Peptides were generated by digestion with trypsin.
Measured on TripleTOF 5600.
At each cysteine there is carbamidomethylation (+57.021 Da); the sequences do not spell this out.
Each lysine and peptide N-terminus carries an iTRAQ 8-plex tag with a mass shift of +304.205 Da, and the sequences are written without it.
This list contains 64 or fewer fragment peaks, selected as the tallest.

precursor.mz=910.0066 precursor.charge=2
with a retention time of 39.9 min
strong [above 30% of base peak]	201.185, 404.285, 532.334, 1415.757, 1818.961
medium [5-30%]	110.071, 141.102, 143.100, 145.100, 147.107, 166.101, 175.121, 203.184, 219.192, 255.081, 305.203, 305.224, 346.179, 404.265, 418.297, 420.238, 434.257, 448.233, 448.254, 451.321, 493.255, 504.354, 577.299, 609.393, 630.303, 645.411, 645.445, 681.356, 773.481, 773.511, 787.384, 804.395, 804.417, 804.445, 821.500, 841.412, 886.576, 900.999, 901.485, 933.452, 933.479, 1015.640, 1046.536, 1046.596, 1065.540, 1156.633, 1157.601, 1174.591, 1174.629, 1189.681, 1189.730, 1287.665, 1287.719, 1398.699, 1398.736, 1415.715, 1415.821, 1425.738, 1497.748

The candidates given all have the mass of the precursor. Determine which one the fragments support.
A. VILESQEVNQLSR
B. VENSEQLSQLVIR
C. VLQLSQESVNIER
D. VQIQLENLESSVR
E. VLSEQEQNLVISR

(D)
b and y ions with a match: 3 for A, 3 for B, 6 for C, 13 for D and 3 for E.

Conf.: 90%
Matched peaks: 175.121 -> y1, 448.254 -> y4, 577.299 -> y5, 804.417 -> y7, 933.452 -> y8, 1046.536 -> y9, 1174.591 -> y10, 1415.757 -> y12, 404.285 -> b1, 532.334 -> b2, 645.411 -> b3, 773.481 -> b4, 886.576 -> b5, 787.384 -> y7-NH3, 1157.601 -> y10-NH3, 1398.736 -> y12-NH3, 504.354 -> a2, 900.999 -> parent-H2O 2+, 901.485 -> parent-NH3 2+